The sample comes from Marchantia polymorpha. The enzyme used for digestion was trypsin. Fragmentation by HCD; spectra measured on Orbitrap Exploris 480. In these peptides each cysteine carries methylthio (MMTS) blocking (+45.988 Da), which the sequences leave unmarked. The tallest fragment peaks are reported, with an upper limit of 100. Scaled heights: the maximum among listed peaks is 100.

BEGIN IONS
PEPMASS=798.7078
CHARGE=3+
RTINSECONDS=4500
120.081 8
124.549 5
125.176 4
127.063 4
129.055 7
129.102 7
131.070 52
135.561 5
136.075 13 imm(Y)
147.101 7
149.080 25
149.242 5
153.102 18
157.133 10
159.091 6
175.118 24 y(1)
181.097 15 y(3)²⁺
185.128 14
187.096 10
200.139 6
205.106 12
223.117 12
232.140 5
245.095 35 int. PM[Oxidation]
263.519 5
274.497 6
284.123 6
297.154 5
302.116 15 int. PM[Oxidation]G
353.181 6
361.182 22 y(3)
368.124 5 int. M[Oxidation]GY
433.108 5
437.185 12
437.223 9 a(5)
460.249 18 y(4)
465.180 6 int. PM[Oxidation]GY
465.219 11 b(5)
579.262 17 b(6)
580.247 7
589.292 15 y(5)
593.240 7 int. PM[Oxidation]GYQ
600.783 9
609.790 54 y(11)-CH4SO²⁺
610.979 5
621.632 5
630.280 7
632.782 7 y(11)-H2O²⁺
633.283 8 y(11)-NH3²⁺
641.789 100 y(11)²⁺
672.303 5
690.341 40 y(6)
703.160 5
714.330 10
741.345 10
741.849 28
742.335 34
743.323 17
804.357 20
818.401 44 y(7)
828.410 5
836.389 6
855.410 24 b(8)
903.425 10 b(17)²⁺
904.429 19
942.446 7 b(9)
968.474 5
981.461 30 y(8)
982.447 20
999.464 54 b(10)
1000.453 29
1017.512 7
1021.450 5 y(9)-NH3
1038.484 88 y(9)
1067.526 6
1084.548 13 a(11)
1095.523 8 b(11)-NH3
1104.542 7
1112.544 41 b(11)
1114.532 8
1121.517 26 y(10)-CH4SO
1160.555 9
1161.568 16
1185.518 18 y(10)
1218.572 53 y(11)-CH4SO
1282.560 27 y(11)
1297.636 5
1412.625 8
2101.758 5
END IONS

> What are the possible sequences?
* AANAHNYISGLPM[Oxidation]GYQTEVGER (firm, 99%)

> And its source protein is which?
Uncharacterized protein (Mp_3g11830, A0AAF6AZU5), residues 1179 to 1200 (not unique: other genes encoding it, 1).

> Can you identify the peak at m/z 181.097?
m/z 181.097 corresponds to y(3)²⁺, i.e. the last 3 residues (GER), charge 2+.

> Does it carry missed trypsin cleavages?
No.